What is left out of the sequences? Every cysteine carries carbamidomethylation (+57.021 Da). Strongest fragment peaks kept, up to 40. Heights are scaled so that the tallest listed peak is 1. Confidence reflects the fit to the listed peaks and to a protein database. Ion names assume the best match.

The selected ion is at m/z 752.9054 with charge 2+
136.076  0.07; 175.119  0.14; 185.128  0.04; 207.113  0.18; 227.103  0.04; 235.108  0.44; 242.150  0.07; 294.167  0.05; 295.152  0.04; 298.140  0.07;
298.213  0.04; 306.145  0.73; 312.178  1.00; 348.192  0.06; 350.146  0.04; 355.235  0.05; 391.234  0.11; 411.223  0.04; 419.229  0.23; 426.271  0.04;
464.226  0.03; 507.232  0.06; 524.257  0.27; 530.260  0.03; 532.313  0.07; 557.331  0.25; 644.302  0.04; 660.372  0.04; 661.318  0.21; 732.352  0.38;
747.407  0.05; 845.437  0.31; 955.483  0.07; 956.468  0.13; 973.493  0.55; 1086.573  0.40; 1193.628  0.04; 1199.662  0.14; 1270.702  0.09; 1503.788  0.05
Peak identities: 175.119 -> y1+, 312.178 -> y2+, 524.257 -> y4+, 661.318 -> y5+, 732.352 -> y6+, 845.437 -> y7+, 973.493 -> y8+, 1086.573 -> y9+, 1199.662 -> y10+, 1270.702 -> y11+, 235.108 -> b2+, 306.145 -> b3+, 419.229 -> b4+, 532.313 -> b5+, 660.372 -> b6+, 1193.628 -> b11+, 294.167 -> y2-H2O+, 295.152 -> y2-NH3+, 507.232 -> y4-NH3+, 955.483 -> y8-H2O+, 956.468 -> y8-NH3+, 207.113 -> a2+, 391.234 -> a4+, 185.128 -> AL internal, 242.150 -> IQ internal, 298.213 -> ALI internal, 348.192 -> YAL internal, 350.146 -> HPD internal, 355.235 -> LIQ internal, 426.271 -> ALIQ internal, 136.076 -> imm(Y)
Peptide candidates:
- AYALIQIAHPDHR (confidence 0.99)
Modified residues: none
Formula: C68H105N21O18
Mass error: +1.1 ppm
Measured neutral mass: 1503.796 Da

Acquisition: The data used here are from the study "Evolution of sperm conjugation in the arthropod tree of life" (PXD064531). Digestion enzyme: trypsin. The spectra were recorded on Orbitrap Fusion Lumos.